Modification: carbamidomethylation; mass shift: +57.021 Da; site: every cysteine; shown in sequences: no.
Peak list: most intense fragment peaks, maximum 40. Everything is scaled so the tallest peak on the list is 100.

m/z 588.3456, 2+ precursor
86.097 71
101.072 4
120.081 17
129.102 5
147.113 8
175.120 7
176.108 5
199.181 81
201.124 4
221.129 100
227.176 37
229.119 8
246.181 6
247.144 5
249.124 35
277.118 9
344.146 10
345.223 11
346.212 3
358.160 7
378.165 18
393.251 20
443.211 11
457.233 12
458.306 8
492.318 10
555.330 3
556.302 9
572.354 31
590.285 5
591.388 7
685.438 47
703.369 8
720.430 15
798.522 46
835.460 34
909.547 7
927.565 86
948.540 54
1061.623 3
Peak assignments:
86.097 imm L/I
120.081 imm F
175.120 y1+
199.181 LL-CO internal
221.129 a2+
227.176 LL internal
249.124 b2+
277.118 FE internal
345.223 y3+
378.165 b3+
458.306 y4+
555.330 y5-NH3+
572.354 y5+
685.438 y6+
798.522 y7+
909.547 y8-H2O+
927.565 y8+
Best match: TFELLNLGLR, probability 99%
Mods: none
Chemical formula: C54H90N14O15
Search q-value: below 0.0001
Order not fixed by the main ion series: T1-F2, G8-L9

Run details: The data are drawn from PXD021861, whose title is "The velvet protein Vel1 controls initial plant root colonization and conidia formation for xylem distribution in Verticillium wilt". The sample originates from Verticillium dahliae JR2. Recorded for this sample: strain: JR2; material: mycelium; medium: potato dextrose medium; time: 72 h growth; extract: GFP-Trap affinity pull-down. Peptides were produced with trypsin as the protease. Measurements were performed with Q Exactive HF as the instrument. Fragments with a clear isotope pattern were recalculated as singly charged ions.